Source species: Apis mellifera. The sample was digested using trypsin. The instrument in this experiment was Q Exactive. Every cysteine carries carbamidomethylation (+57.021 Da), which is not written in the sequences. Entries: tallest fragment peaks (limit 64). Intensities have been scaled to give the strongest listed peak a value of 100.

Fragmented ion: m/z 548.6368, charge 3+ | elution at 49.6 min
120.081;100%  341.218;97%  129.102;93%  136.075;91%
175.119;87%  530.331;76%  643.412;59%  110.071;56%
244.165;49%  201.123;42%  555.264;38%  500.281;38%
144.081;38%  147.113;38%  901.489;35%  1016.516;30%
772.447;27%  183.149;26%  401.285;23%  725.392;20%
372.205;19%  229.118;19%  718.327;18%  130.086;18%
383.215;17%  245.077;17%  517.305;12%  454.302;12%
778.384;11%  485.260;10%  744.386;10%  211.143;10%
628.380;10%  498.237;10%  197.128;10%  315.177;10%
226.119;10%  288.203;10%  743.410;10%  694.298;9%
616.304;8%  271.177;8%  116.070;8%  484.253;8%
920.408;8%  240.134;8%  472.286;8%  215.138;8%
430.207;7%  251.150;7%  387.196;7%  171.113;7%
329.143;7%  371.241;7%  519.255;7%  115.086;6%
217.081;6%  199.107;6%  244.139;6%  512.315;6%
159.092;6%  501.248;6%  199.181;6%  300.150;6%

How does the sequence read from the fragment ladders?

Neutral precursor mass: 1642.889 Da, from m/z 548.6368 at charge 3+.

Take water plus a proton (19.018) as the start and read the y series from the C-terminus:
y1 175.119: +156.101 = R
y2 288.203: +113.084 = L/I
y3 401.285: +113.082 = L/I
y4 530.331: +129.046 = E
y5 643.412: +113.081 = L/I
y6 772.447: +129.035 = E
y7 901.489: +129.042 = E
y8 1016.516: +115.027 = D
Final y -> MH+: 627.38 = a stretch that the mass alone does not identify

b ladder from the N-terminus, baseline proton = 1.007:
b? 371.241: +370.234 = a stretch that the mass alone does not identify
b? 500.281: +129.040 = E
b? 628.380: +128.099 = K
b? 743.410: +115.030 = D

Combined: [370.234 Da]EKDEELELLR. These steps give only the mass of each gap. Read L as L or I.

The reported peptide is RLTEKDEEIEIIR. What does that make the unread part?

370.234 = RLT (calculated 370.233)
Total: 1642.889 Da calculated, 1642.889 Da from the precursor.

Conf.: 99%
Explained peaks:
* 175.119 = y1
* 530.331 = y4
* 643.412 = y5
* 500.281 = b4
* 901.489 = y7
* 1016.516 = y8
* 772.447 = y6
* 401.285 = y3
* 725.392 = b6-H2O
* 372.205 = b6^2+
* 485.260 = EIEI internal
* 628.380 = b5
* 288.203 = y2
* 743.410 = b6
* 271.177 = y2-NH3
* 472.286 = a4
* 371.241 = b3
* 512.315 = y4-H2O
* 501.248 = b8^2+